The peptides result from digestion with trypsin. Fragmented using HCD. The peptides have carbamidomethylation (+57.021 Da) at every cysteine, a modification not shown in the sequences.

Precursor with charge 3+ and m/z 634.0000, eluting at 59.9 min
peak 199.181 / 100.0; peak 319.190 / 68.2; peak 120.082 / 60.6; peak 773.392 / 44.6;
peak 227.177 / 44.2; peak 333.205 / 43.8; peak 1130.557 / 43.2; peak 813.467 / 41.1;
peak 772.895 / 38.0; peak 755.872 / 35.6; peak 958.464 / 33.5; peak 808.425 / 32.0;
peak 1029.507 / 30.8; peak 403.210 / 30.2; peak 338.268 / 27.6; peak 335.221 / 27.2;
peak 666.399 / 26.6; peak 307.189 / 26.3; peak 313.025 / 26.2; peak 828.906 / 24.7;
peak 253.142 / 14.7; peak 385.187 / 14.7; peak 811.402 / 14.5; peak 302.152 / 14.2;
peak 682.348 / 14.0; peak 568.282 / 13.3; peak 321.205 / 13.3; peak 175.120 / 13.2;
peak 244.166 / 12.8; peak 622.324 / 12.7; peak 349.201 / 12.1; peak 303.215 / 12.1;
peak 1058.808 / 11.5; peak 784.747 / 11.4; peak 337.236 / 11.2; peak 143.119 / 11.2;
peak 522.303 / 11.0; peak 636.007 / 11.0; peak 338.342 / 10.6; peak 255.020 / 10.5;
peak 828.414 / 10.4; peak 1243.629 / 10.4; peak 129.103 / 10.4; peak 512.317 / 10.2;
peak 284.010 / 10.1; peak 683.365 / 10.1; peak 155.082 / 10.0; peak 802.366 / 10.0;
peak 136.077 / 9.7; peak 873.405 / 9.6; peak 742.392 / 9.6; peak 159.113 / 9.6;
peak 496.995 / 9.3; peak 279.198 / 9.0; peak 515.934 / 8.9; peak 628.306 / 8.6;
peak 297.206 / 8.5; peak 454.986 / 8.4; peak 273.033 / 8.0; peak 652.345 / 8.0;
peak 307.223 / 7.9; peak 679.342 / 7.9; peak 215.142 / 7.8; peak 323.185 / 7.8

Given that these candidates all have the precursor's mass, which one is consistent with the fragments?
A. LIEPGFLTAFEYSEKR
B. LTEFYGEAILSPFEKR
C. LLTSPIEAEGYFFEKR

A.

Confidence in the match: secure, 99%
Fragment matches:
120.082: imm. F
136.077: imm. Y
175.120: y1+
199.181: a2+
227.177: b2+
302.152: int(PGF)
303.215: y2+
622.324: y10++
682.348: y5+
772.895: y13++
773.392: y13++ iso1
811.402: y6+
828.414: y14-H2O++
828.906: y14-NH3++
958.464: y7+
1029.507: y8+
1130.557: y9+
1243.629: y10+